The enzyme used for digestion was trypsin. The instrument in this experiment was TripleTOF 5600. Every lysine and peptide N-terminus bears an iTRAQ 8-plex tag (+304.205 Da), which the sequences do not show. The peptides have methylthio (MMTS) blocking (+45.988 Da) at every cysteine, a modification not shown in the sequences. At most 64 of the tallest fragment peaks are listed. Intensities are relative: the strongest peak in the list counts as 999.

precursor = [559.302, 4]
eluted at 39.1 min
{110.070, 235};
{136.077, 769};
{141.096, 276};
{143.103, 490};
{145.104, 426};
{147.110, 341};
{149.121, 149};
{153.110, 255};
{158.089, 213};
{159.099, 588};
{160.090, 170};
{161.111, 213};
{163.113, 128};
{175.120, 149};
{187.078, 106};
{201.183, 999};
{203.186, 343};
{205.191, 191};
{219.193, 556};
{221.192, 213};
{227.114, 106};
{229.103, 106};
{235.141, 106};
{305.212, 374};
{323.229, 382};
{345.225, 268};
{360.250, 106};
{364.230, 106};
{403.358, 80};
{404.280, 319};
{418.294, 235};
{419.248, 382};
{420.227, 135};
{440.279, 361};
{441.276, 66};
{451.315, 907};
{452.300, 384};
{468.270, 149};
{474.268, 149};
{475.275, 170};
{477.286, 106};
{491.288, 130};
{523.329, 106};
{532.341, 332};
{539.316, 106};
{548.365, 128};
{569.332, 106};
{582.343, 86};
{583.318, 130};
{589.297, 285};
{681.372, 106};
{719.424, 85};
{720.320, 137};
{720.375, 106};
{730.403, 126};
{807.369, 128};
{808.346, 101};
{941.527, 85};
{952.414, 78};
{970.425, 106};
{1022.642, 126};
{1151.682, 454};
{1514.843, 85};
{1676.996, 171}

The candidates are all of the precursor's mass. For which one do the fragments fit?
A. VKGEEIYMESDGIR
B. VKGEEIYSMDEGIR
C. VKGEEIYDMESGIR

Answer: B

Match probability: 0.99
Assigned peaks: {"136.077": "immonium Y", "158.089": "y1-17", "175.120": "y1", "305.212": "whole tag", "345.225": "y3", "404.280": "b1", "474.268": "y4", "589.297": "y5", "720.320": "y6", "807.369": "y7", "952.414": "y8-18", "970.425": "y8", "1022.642": "b4", "1151.682": "b5", "1514.843": "b8"}